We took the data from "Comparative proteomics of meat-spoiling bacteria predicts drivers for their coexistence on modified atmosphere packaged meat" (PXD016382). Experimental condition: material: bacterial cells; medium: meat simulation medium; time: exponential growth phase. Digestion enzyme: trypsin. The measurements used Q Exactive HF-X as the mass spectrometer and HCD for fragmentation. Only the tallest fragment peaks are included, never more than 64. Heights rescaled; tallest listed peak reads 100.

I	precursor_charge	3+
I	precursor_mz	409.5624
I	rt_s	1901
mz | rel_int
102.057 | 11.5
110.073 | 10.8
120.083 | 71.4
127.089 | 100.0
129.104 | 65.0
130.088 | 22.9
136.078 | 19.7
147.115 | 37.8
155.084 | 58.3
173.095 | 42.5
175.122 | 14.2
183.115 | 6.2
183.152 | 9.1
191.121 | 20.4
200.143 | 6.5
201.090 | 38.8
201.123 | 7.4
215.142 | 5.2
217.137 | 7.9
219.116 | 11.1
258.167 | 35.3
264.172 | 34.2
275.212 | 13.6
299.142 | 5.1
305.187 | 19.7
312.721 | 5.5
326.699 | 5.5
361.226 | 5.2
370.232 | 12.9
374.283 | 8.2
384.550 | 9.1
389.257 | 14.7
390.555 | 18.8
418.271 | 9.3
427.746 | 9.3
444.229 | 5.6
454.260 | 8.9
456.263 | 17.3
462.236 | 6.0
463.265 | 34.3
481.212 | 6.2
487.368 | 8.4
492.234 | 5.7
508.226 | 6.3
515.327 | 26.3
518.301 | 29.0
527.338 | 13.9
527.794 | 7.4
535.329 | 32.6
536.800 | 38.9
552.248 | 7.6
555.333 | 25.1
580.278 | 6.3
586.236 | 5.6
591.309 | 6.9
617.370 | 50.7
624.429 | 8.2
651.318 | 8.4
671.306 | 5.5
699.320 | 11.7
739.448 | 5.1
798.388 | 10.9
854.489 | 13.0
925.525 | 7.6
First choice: GPFADDHLVKK
ID confidence: 99%
Modified residues: none
Calculated mass: 1225.6455 Da
Share of listed intensity explained: 51%
Backbone bonds with an ion: 10 of 10
Observed mass: 1225.665 Da
Residues the ladder does not order: none
Identified fragments: y1+ 147.115, y2+ 275.212, y3+ 374.283, y4+ 487.368, y5+ 624.429, y5++ 312.721, y6++ 370.232, y7+ 854.489, y7++ 427.746, y8+ 925.525, y8++ 463.265, y9++ 536.800, y10+++ 390.555, b2+ 155.084, y1-H2O+ 129.104, y1-NH3+ 130.088, y6-H2O++ 361.226, y8-H2O++ 454.260, y9-H2O++ 527.794, a2+ 127.089, int FA-CO 191.121, int FA 219.116, int DDHL 481.212, imm. H 110.073, imm. F 120.083